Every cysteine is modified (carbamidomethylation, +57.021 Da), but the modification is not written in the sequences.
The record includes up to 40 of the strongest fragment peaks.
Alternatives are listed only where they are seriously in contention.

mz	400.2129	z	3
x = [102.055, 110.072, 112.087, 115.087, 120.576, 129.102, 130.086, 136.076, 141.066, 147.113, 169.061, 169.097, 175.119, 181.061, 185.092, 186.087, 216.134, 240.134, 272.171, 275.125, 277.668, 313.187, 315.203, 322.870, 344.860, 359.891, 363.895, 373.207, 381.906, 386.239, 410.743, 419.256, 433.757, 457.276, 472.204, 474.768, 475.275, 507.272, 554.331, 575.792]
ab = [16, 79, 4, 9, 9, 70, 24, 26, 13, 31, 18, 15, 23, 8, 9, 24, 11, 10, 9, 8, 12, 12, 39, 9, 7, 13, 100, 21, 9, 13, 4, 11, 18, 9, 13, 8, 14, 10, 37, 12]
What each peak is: 129.102: y1-18; 130.086: y1-17; 147.113: y1; 169.061: b2-17; 186.087: b2; 240.134: int. PAA; 277.668: y6^2+; 313.187: int. PSK; 315.203: y3; 386.239: y4; 433.757: y9^2+; 457.276: y5; 475.275: y10-64^2+; 507.272: y10^2+; 554.331: y6
Leading candidate: ANM(+15.99)PSKPAAPAK - very strong, 99%
Mods: oxidation on M3 | Calculated mass: 1197.6176 Da | Precursor error: -0.6 ppm | Bond coverage: 7 of 11 | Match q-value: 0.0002 | Source protein: Cytoskeleton-associated protein 5 (Ckap5, A2AGT5) | Species: Mus musculus | Measured neutral mass: 1197.617 Da | Residues the ladder does not order: A1-N2, P4-K6, P10-A11

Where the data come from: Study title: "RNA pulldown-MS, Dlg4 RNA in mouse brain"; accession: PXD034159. This one is from Mus musculus. Sample conditions: material: brain lysate; extract: RNA pulldown eluate (biotin elution). Digestion: trypsin. The instrument in this experiment was Q Exactive HF.